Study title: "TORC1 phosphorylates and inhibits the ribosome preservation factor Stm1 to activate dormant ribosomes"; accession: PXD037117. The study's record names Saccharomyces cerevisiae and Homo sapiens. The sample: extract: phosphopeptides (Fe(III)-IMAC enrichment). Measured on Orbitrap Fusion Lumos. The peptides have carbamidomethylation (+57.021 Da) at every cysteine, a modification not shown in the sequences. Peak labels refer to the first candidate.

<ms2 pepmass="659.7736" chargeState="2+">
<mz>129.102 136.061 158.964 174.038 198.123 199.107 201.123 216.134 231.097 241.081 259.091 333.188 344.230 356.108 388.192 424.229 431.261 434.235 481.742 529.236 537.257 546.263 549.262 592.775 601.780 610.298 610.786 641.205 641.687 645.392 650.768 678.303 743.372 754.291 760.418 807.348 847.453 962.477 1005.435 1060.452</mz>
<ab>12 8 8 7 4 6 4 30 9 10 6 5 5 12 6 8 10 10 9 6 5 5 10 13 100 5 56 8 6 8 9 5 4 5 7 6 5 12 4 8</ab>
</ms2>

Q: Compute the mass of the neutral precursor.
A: The m/z less the proton mass (1.00728), all multiplied by 2, is 1317.533 Da.

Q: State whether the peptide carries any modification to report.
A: Affirmative: phosphorylation on S10.

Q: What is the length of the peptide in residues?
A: Its length is 11 residues.

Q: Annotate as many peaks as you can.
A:
  529.236 y(4)
  743.372 y(6) +TL
  1060.452 y(9) +DSD
  259.091 b(2) +EE
  1005.435 b(9)
  129.102 y(1)-H2O
  216.134 y(2)-H3PO4
  344.230 y(3)-H3PO4
  431.261 y(4)-H3PO4
  645.392 y(6)-H3PO4
  760.418 y(7)-H3PO4
  847.453 y(8)-H3PO4
  424.229 y(8)-H3PO4++
  962.477 y(9)-H3PO4
  481.742 y(9)-H3PO4++
  546.263 y(10)-H3PO4++
  241.081 b(2)-H2O
  356.108 b(3)-H2O
  231.097 a(2)
  610.786 precursor-H3PO4++
  650.768 precursor-H2O++
  201.123 int. LS

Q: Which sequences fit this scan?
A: EEDSDTLSKS[Phospho]K
Confidence: high